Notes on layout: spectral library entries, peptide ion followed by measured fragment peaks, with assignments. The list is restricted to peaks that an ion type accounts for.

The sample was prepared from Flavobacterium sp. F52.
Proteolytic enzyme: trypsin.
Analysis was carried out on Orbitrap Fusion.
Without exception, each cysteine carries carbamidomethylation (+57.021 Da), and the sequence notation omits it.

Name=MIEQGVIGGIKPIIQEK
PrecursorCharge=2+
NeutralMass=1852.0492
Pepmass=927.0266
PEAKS
[387.189, 25.53%] "y(3)-NH3",
[404.210, 33.80%] "y(3)",
[428.213, 7.01%] "IEQG internal",
[452.319, 5.61%] "IKPI internal",
[502.230, 26.22%] "b(4)",
[517.289, 20.06%] "y(4)",
[559.251, 17.81%] "b(5)",
[598.370, 20.62%] "y(11)++",
[630.324, 10.80%] "a(6)",
[658.318, 65.91%] "b(6)",
[676.414, 16.56%] "y(13)++",
[709.423, 11.08%] "y(6)-H2O",
[727.431, 100.00%] "y(6)",
[731.438, 5.61%] "y(14)-H2O++",
[731.933, 14.87%] "y(14)-NH3++",
[740.445, 52.32%] "y(14)++",
[743.404, 5.75%] "a(7)",
[771.396, 34.65%] "b(7)",
[804.963, 50.63%] "y(15)++",
[805.465, 66.79%] "y(15)++ 13C",
[828.424, 19.07%] "b(8)",
[855.523, 38.98%] "y(7)",
[861.497, 5.89%] "y(16)++",
[885.443, 8.84%] "b(9)",
[886.448, 9.12%] "b(9) 13C",
[918.519, 29.46%] "p-NH3++",
[998.538, 10.24%] "b(10)",
[1082.652, 38.14%] "y(10)"
Reliability: firm, 99%